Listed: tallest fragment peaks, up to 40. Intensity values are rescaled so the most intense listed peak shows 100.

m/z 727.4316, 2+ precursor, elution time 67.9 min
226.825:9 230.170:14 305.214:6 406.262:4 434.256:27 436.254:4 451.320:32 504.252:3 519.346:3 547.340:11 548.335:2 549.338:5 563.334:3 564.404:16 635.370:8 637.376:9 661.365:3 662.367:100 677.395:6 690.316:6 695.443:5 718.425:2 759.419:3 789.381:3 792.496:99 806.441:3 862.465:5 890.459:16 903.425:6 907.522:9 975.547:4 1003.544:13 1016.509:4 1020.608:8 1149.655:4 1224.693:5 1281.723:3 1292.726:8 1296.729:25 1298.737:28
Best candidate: (tmtpro)-ELDPMIK(tmtpro)
Probability: 0.50
Other possibilities: (tmtpro)-ELDPMLK(tmtpro), probability 0.50
Mass alone cannot separate the I and L versions.
Interpreted peaks for the leading candidate: tag ion 305.214, a1 406.262, b1 434.256, y1 451.320, a2 519.346, b2 547.340, y2 564.404, b3 662.367, y3 695.443, precursor-H2O²⁺ 718.425, b4 759.419, y4 792.496, a5 862.465, b5 890.459, y5 907.522, a6 975.547, b6 1003.544, y6 1020.608
Probable co-eluting peptide: (tmtpro)-MIQEQTMLNVADNSGAR/3 at m/z 728.03, with y5 504.252, b2 549.338, b3 677.395, y7 690.316, y8 789.381, b4 806.441, y9 903.425, y10 1016.509

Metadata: Protease used: trypsin. Measurements were performed with Orbitrap Fusion Lumos as the instrument.